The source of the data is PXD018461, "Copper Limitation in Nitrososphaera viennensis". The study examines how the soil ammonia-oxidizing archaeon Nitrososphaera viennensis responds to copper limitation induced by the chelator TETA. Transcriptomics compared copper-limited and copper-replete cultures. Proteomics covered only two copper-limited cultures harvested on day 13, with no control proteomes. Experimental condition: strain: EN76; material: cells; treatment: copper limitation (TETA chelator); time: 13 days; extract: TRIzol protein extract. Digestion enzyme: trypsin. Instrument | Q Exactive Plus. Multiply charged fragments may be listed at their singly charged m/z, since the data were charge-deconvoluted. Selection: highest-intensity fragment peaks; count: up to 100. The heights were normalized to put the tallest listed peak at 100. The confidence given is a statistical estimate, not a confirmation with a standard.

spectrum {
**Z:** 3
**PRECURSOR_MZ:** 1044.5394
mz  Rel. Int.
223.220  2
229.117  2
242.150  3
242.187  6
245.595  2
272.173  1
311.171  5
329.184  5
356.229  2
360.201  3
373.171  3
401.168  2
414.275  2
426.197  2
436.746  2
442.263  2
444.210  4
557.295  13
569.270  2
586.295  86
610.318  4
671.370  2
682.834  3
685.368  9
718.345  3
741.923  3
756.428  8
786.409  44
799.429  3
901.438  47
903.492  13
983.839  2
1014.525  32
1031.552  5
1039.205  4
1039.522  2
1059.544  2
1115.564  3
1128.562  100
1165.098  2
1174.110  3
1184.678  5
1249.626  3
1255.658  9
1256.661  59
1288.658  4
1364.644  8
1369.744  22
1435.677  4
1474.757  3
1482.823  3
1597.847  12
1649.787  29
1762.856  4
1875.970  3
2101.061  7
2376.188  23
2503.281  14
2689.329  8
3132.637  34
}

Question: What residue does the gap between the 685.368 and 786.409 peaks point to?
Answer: Between the peaks lies a gap of 101.041, matching threonine (T), for which the residue mass is 101.048.

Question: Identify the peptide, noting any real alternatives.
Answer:
* ALGSLDAKFQSMDAVDILKNIDTVPENAR (high)

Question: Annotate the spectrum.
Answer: 360.201 (y3); 586.295 (y5); 685.368 (y6); 786.409 (y7); 901.438 (y8); 1014.525 (y9); 1128.562 (y10); 1256.661 (y11); 1369.744 (y12); 1482.823 (y13); 741.923 (y13^2); 1597.847 (y14); 799.429 (y14^2); 2101.061 (y19); 2376.188 (y21); 242.150 (b3); 329.184 (b4); 442.263 (b5); 557.295 (b6); 756.428 (b8); 903.492 (b9); 1031.552 (b10); 1249.626 (b12); 1364.644 (b13); 682.834 (b13^2); 1435.677 (b14); 718.345 (b14^2); 1649.787 (b16); 1762.856 (b17); 1875.970 (b18); 1059.544 (b20^2); 569.270 (y5-NH3); 311.171 (b4-H2O); 610.318 (b7-H2O); 1165.098 (b22-NH3^2); 229.117 (internal LD); 242.187 (internal LK); 356.229 (internal LKN); 373.171 (internal GSLD); 401.168 (internal DAVD); 444.210 (internal NIDT)

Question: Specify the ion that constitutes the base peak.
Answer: That's y10 at m/z 1128.562, in other words the last 10 residues (NIDTVPENAR), charge 1+.

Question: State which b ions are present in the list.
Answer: b3, b4, b5, b6, b8, b9, b10, b12, b13, b14, b16, b17, b18 and b20.

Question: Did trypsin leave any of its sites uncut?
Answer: The number of missed sites is 2: after K8 and K19.